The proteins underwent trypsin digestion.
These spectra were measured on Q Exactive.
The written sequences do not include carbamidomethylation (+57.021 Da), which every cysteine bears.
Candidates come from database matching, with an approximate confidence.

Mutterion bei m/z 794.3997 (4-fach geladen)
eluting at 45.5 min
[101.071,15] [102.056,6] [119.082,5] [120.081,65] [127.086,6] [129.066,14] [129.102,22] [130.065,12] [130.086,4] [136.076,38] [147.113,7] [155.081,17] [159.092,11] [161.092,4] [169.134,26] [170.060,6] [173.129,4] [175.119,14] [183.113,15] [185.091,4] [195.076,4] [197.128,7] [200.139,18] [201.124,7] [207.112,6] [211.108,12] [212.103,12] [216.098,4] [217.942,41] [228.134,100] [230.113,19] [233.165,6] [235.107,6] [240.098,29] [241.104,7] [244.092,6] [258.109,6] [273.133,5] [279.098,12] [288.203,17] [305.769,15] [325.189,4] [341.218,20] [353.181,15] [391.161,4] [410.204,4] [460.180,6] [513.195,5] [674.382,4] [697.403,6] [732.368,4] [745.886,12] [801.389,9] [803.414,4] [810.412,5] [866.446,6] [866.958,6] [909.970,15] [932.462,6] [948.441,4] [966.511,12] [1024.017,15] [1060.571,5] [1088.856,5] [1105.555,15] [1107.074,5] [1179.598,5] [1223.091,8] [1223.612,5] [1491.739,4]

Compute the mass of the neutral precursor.
A neutral mass of 3173.570 Da follows from (m/z − 1.00728) × 4.

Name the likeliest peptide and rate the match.
LNIFDQSFYDLSLQTSEIKEEEKELR (confidence 0.99)

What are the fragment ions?
228.13 -> b2, 120.08 -> immonium F, 136.08 -> immonium Y, 341.22 -> b3, 230.11 -> int. QT, 200.14 -> a2, 288.20 -> y2, 909.97 -> y15^2, 101.07 -> immonium Q, 1105.56 -> y18^2, 183.11 -> int. LS-H2O, 1024.02 -> y17^2, 175.12 -> y1, 279.10 -> int. YD, 212.10 -> int. QT-H2O, 745.89 -> y12^2, 966.51 -> y16^2, 211.11 -> b2-NH3, 801.39 -> b7-NH3, 201.12 -> int. LS, 244.09 -> int. DQ, 207.11 -> int. SF-CO, 932.46 -> y7, 235.11 -> int. SF, 866.45 -> y14^2, 102.06 -> immonium E, 1060.57 -> y8, 513.20 -> int. SFYD, 1491.74 -> b25-H2O^2, 803.41 -> y6, 948.44 -> b8-NH3, 173.13 -> int. LS-CO, 674.38 -> y5, 216.10 -> int. QS, 391.16 -> int. FDQ

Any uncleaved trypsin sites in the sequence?
2 left uncut: after K19 and K23.

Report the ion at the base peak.
At m/z 228.134: b2, corresponding to the first 2 residues (LN), charge 1+.

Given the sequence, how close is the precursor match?
A theoretical m/z of 794.4015 puts the error at -2.2 ppm.

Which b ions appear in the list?
b2 and b3.